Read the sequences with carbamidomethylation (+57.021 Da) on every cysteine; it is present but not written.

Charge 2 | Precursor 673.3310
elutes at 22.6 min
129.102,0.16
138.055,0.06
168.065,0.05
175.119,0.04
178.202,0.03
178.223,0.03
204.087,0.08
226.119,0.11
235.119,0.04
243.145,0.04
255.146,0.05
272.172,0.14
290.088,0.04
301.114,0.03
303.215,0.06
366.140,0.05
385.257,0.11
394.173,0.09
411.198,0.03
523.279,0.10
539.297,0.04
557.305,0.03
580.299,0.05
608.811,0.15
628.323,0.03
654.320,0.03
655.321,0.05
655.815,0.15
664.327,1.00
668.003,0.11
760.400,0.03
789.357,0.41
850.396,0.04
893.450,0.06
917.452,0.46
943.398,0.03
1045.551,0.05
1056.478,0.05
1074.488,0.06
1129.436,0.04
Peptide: EGNKKDCELPR - confident
Modified residues: only the fixed ones | Calculated monoisotopic mass: 1344.6456 Da | Share of listed intensity explained: 69% | Backbone bonds with an ion: 8 of 10 | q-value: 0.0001 | Stretches of unproven order: D6-E8
Fragment assignments: 175.119 is y1+, 243.145 is internal NK, 255.146 is y2-NH3+, 272.172 is y2+, 301.114 is b3+, 385.257 is y3+, 411.198 is b4-H2O+, 523.279 is y8++, 539.297 is b5-H2O+, 557.305 is b5+, 580.299 is y9++, 608.811 is y10++, 654.320 is b6-H2O+, 664.327 is parent-H2O++, 789.357 is y6+, 917.452 is y7+, 943.398 is b8-H2O+, 1045.551 is y8+, 1056.478 is b9-H2O+, 1074.488 is b9+

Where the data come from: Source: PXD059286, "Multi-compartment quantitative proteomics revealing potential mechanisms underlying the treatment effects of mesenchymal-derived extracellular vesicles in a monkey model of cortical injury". The sample analysed here came from Macaca mulatta. Sample conditions: material: depleted plasma; health: cortical injury of primary motor cortex; time: 14 days after injury (before second infusion). Cleavage enzyme: trypsin. The fragmentation method was HCD, and the measurements were made on Orbitrap Fusion Lumos.